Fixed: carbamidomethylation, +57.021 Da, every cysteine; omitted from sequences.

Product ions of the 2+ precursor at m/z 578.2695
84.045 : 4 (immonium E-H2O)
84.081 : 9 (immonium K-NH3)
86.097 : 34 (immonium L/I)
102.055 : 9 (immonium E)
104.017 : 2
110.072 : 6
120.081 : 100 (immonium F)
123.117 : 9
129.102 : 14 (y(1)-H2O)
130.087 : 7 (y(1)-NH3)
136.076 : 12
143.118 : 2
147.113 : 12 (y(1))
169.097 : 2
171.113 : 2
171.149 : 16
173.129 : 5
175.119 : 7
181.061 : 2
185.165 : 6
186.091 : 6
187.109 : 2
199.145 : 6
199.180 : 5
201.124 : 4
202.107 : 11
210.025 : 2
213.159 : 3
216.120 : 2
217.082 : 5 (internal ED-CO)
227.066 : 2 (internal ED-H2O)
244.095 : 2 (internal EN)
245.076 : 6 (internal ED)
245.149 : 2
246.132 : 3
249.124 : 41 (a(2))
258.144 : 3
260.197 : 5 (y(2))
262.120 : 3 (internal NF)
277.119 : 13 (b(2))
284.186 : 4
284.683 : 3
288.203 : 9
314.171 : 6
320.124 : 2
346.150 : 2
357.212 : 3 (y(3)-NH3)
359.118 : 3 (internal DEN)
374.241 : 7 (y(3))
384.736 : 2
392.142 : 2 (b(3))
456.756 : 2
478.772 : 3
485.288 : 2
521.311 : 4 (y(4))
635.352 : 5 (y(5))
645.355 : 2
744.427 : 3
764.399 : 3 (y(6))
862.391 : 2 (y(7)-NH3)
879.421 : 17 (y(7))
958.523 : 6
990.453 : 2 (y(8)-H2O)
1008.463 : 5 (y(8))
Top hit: FEDENFNLK
Match confidence: 0.99
Competing matches: none in contention
Precursor mass error: +0.0 ppm | Cleavages seen: 8 of 8 | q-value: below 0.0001 | Protein: peptidylprolyl isomerase (Esi_0197_0055, D8LHP1)

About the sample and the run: Sample from Ectocarpus siliculosus. The study surveys histone post-translational modifications in the brown alga Ectocarpus by mass spectrometry of gel-purified histones. It combines this census with ChIP-seq and RNA-seq of sporophyte and gametophyte generations to relate histone marks to generation-biased gene expression. The deposited runs are identification runs. Experimental condition: strain: Ec32; material: histones from isolated nuclei; extract: acid-extracted histones, SDS-PAGE gel band, protease digest. The protease used was trypsin. Which instrument and fragmentation? Q Exactive HF-X and HCD.